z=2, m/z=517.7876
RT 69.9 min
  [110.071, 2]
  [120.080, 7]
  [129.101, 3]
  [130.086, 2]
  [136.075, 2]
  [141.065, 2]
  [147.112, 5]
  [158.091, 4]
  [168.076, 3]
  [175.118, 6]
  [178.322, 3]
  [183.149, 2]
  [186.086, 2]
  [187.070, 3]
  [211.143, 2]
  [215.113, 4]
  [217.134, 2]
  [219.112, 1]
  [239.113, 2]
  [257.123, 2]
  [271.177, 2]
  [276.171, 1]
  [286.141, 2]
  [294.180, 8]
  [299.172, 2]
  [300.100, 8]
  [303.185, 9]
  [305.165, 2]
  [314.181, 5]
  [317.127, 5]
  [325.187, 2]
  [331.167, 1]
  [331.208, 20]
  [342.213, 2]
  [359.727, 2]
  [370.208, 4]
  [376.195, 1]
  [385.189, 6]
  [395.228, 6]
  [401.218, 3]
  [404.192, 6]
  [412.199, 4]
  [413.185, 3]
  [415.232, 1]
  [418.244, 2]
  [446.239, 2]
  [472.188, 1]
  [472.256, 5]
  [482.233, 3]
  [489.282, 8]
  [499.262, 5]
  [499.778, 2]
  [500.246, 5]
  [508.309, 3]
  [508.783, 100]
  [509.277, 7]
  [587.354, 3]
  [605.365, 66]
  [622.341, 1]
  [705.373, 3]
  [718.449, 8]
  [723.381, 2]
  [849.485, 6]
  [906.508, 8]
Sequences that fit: {"QGMLPLTFK": 0.99}
Modified residues: none; Chemical formula: C48H79N11O12S; Monoisotopic mass: 1033.5630 Da; Measured neutral mass: 1033.561 Da
Peak identities:
* 120.080 = Imm-F
* 129.101 = y1-H2O
* 130.086 = y1-NH3
* 147.112 = y1
* 158.091 = a2
* 168.076 = b2-H2O
* 183.149 = int LP-CO
* 186.086 = b2
* 211.143 = int LP
* 276.171 = y2-H2O
* 294.180 = y2
* 300.100 = b3-NH3
* 303.185 = y5++
* 317.127 = b3
* 359.727 = y6++
* 395.228 = y3
* 412.199 = b4-H2O
* 413.185 = b4-NH3
* 508.309 = y4
* 508.783 = prec-H2O++
* 509.277 = prec-NH3++
* 587.354 = y5-H2O
* 605.365 = y5
* 622.341 = b6-H2O
* 718.449 = y6
* 723.381 = b7-H2O
* 849.485 = y7
* 906.508 = y8

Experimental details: The study's record names Yarrowia lipolytica and Rhodotorula toruloides. Digestion of the proteins employed trypsin. Fragmentation was done with HCD.